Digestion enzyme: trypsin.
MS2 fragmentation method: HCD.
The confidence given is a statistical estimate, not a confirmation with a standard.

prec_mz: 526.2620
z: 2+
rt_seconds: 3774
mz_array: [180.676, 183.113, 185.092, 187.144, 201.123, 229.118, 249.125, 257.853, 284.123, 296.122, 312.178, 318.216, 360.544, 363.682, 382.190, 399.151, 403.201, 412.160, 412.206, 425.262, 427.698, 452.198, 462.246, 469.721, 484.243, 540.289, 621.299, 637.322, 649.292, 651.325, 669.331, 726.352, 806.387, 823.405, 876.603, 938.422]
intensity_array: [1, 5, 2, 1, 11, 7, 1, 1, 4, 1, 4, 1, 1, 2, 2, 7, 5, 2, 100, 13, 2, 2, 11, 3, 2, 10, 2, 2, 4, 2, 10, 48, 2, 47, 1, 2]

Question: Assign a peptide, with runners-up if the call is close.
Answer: IDPGEDLHR
Reliability: almost certain

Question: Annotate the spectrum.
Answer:
- 412.206: y7++
- 726.352: y6
- 823.405: y7
- 425.262: y3
- 201.123: a2
- 540.289: y4
- 669.331: y5
- 399.151: internal DPGE
- 229.118: b2
- 403.201: y7-H2O++
- 284.123: internal PGE
- 312.178: y2
- 649.292: internal PGEDLH
- 469.721: y8++
- 363.682: y6++
- 651.325: y5-H2O